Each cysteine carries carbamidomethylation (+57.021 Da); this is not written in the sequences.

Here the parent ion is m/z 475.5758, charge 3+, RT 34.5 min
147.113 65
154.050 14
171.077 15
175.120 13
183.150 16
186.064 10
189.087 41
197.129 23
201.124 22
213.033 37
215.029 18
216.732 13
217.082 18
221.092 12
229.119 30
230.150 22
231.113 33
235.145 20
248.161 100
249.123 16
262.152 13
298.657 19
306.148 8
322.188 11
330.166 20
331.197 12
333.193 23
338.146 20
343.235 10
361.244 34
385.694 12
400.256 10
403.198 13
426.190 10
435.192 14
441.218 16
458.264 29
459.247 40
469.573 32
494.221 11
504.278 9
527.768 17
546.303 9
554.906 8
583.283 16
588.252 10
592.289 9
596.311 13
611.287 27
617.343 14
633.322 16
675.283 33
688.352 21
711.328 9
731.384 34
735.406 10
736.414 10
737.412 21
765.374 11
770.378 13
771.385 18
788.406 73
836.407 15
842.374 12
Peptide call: QLEGQVHELESR
Certainty: probable
Alternative assignments: none close
Explained intensity: 11%
Cleavages seen: 7 of 11
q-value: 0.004
Protein: A-kinase anchoring protein 9 (AKAP9, A0A3Q1MK49)
Protein positions: 1486-1497
Taxon: Bos taurus
Observed mass: 1423.706 Da
Order taken from the database: Q1-L2, G4-V6, L9-E10
Fragment annotation:
175.12	y1
262.15	y2
385.69	y6^2+
469.57	parent-18^3+
504.28	y4
527.77	y9^2+
583.28	y10-18^2+
592.29	y10^2+
633.32	y5
770.38	y6
Probably mixed in: YGNANVWK [z=2] - y1 147.11, b2 221.09, y2 333.19, y4 546.30, y5 617.34, y6 731.38, y7 788.41

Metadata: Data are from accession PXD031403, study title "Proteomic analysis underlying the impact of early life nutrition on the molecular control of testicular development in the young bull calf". The sample was taken from Bos taurus. Sample conditions: material: testes parenchyma. Cleavage enzyme: trypsin. Spectra were acquired by HCD fragmentation; the instrument was Q Exactive.